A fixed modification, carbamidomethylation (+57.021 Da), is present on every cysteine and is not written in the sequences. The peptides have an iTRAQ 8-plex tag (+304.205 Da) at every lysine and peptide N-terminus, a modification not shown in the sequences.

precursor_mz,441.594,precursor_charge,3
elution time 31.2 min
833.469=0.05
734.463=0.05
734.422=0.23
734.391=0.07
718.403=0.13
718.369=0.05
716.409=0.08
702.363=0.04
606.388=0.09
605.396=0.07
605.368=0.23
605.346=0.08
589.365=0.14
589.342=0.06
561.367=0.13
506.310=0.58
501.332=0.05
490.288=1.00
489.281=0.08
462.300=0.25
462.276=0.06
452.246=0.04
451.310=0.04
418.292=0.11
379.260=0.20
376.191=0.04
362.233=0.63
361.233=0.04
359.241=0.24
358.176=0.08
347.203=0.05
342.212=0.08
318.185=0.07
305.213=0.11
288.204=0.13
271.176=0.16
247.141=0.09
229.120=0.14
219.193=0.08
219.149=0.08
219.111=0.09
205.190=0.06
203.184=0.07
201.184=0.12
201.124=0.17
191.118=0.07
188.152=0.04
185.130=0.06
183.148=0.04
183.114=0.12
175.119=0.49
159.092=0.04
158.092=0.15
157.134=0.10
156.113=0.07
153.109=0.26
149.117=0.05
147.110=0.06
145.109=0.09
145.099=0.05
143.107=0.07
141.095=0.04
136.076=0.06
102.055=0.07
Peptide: GQVEVFALR
Confidence: high, 99%
Mods: only the fixed ones; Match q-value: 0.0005; Source protein: Glutamate-rich WD repeat-containing protein 1 (GRWD1, A0ABI7Z0Q6); Residues: 173-181; Taxon: Felis catus
Annotation: 102.055 is immonium E | 157.134 is internal AL-CO | 158.092 is y1-NH3 | 175.119 is y1 | 185.130 is internal AL | 191.118 is internal FA-CO | 201.124 is internal VE-CO | 219.111 is internal FA | 229.120 is internal VE | 271.176 is y2-NH3 | 288.204 is y2 | 305.213 is whole tag | 342.212 is y3-NH3 | 359.241 is y3 | 362.233 is b1 | 462.300 is a2 | 489.281 is y4-NH3 | 490.288 is b2 | 506.310 is y4 | 561.367 is a3 | 589.365 is b3 | 605.368 is y5 | 716.409 is y6-H2O | 718.403 is b4 | 734.422 is y6

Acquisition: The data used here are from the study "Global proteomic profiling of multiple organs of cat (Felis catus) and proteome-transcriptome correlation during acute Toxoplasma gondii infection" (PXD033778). Species sampled: Felis catus. Experimental condition: time: 7 days post-infection. Proteins were digested with trypsin. Instrument of acquisition: TripleTOF 5600.